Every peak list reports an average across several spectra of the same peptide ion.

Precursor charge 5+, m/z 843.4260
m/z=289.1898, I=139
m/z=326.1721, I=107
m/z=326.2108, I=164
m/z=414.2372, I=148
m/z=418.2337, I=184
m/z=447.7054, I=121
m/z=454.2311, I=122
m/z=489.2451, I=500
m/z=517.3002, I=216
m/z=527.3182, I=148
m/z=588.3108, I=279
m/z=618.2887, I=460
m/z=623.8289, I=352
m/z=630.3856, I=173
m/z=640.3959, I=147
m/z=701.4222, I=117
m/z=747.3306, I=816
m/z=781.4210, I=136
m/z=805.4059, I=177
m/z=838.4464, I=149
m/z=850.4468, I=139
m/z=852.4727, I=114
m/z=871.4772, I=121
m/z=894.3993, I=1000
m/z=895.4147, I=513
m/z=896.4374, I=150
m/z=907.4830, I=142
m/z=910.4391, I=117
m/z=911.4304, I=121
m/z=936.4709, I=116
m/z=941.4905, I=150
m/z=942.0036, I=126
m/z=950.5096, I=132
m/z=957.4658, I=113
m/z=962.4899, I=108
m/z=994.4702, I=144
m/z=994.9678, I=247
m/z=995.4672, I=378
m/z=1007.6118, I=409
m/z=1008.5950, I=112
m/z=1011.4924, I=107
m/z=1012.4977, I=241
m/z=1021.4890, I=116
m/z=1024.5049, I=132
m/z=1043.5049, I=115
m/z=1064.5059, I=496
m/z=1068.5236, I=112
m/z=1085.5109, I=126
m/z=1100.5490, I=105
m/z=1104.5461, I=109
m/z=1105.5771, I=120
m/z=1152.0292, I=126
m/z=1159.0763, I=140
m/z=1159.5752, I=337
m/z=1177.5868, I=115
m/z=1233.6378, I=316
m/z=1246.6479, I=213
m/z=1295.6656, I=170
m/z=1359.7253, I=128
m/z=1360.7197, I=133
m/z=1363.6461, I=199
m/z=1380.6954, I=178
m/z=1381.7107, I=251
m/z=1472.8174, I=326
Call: GSVAVLIKDEEGKEMILSYLNQGDFIGELGLFEEGQER (90%)
Modifications: none | Elemental formula: C186H294N46O63S | Calculated mass: 4212.0937 Da | Share of listed intensity explained: 42% | Cleavages seen: 13 of 37 | Protein match: DNA-binding transcriptional dual regulator CRP (crp, P0ACJ8) | Protein positions: 46-83 | Organism: Escherichia coli
Matched peaks:
m/z=289.1898, I=139 = ?
m/z=326.1721, I=107 = ?
m/z=326.2108, I=164 = ?
m/z=414.2372, I=148 = b5
m/z=418.2337, I=184 = ?
m/z=447.7054, I=121 = y7(2+)
m/z=454.2311, I=122 = ?
m/z=489.2451, I=500 = y4
m/z=517.3002, I=216 = ?
m/z=527.3182, I=148 = b6
m/z=588.3108, I=279 = ?
m/z=618.2887, I=460 = y5
m/z=623.8289, I=352 = ?
m/z=630.3856, I=173 = ?
m/z=640.3959, I=147 = b7
m/z=701.4222, I=117 = ?
m/z=747.3306, I=816 = y6
m/z=781.4210, I=136 = ?
m/z=805.4059, I=177 = ?
m/z=838.4464, I=149 = ?
m/z=850.4468, I=139 = b16(2+)
m/z=852.4727, I=114 = ?
m/z=871.4772, I=121 = ?
m/z=894.3993, I=1000 = y7
m/z=895.4147, I=513 = y7+i
m/z=896.4374, I=150 = ?
m/z=907.4830, I=142 = ?
m/z=910.4391, I=117 = ?
m/z=911.4304, I=121 = ?
m/z=936.4709, I=116 = ?
m/z=941.4905, I=150 = b18-18(2+)
m/z=942.0036, I=126 = b18-17(2+)
m/z=950.5096, I=132 = b18(2+)
m/z=957.4658, I=113 = ?
m/z=962.4899, I=108 = ?
m/z=994.4702, I=144 = ?
m/z=994.9678, I=247 = ?
m/z=995.4672, I=378 = ?
m/z=1007.6118, I=409 = ?
m/z=1008.5950, I=112 = ?
m/z=1011.4924, I=107 = ?
m/z=1012.4977, I=241 = ?
m/z=1021.4890, I=116 = ?
m/z=1024.5049, I=132 = ?
m/z=1043.5049, I=115 = ?
m/z=1064.5059, I=496 = y9
m/z=1068.5236, I=112 = ?
m/z=1085.5109, I=126 = ?
m/z=1100.5490, I=105 = ?
m/z=1104.5461, I=109 = ?
m/z=1105.5771, I=120 = ?
m/z=1152.0292, I=126 = ?
m/z=1159.0763, I=140 = ?
m/z=1159.5752, I=337 = y10-18
m/z=1177.5868, I=115 = y10
m/z=1233.6378, I=316 = ?
m/z=1246.6479, I=213 = ?
m/z=1295.6656, I=170 = b24(2+)
m/z=1359.7253, I=128 = ?
m/z=1360.7197, I=133 = ?
m/z=1363.6461, I=199 = y12
m/z=1380.6954, I=178 = ?
m/z=1381.7107, I=251 = ?
m/z=1472.8174, I=326 = ?

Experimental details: Sampled organism(s): Escherichia coli. Fragmentation technique: HCD.